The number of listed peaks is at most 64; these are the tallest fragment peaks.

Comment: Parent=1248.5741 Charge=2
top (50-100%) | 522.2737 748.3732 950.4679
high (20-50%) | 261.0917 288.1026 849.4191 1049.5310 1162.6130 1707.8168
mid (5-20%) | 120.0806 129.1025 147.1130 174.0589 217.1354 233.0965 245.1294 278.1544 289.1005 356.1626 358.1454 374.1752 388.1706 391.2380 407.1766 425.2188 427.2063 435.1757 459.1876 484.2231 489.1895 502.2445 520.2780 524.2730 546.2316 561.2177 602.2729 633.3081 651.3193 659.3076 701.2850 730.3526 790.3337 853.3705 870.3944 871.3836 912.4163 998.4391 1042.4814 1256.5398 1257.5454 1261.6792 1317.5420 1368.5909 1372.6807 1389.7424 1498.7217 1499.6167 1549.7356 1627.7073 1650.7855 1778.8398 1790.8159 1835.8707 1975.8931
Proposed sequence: (carb)-MNFSGKYQLQSQENFEPFMK - 0.25; else none of these - 0.75
Precursor neutral mass: 2495.134 Da
Annotated peaks: 147.1130 = y(1), 278.1544 = y(2), 425.2188 = y(3), 522.2737 = y(4), 651.3193 = y(5), 912.4163 = y(7), 1256.5398 = y(10), 289.1005 = b(2), 871.3836 = b(7), 129.1025 = y(1)-H2O, 633.3081 = y(5)-H2O, 950.4679 = y(15)-NH3++, 853.3705 = b(7)-H2O, 459.1876 = int. SQEN, 120.0806 = Imm-F, 1257.5454 = y(10) iso1

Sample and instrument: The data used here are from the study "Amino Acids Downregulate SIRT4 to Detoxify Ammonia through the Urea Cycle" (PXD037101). Species: Mus musculus. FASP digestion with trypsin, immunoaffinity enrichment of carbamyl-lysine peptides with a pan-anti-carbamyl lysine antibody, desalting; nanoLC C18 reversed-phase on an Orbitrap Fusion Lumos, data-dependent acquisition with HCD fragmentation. Sample details: material: liver; extract: carbamyl-lysine peptide immunoenrichment. Digest: trypsin. The instrument in this experiment was Orbitrap Fusion Lumos; ions were fragmented by HCD.